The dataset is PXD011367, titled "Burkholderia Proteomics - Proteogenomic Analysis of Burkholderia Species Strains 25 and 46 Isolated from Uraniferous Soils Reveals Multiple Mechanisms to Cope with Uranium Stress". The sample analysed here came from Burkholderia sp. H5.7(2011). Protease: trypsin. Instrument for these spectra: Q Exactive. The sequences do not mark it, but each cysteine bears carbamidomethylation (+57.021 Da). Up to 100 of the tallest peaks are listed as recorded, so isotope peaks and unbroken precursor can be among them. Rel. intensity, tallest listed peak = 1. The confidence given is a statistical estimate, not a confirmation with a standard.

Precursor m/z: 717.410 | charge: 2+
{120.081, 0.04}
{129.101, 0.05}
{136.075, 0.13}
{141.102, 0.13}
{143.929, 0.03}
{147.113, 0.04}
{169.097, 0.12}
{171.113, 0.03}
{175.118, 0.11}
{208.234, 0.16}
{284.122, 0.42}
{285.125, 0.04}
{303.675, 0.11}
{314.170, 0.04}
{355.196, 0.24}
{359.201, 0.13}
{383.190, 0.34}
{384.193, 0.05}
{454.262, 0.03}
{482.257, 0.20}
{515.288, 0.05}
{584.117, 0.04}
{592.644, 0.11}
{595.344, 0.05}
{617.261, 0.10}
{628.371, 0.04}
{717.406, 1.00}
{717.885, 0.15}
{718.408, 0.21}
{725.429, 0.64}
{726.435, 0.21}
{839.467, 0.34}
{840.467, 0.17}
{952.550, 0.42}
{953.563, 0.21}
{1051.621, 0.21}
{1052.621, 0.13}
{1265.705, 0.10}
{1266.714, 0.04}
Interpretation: PADVVLNPLGVPSR, probability 99%
PTMs: none
Chemical formula: C64H108N18O19
Theoretical neutral mass: 1432.8038 Da
Intensity explained: 79%
Bonds covered: 10 of 13
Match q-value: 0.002
Measured neutral mass: 1432.805 Da
Order not fixed by the main ion series: P1-A2, G10-V11, P12-S13
What each peak is:
mz,ion
175.118,y(1)
359.201,y(3)
515.288,y(5)
628.371,y(6)
725.429,y(7)
839.467,y(8)
952.550,y(9)
1051.621,y(10)
1265.705,y(12)
169.097,b(2)
284.122,b(3)
383.190,b(4)
482.257,b(5)
595.344,b(6)
141.102,a(2)
355.196,a(4)
454.262,a(5)
717.406,precursor++
171.113,internal LG
314.170,internal DVV
285.125,b(3) M+1
384.193,b(4) M+1
726.435,y(7) M+1
840.467,y(8) M+1
1052.621,y(10) M+1
1266.714,y(12) M+1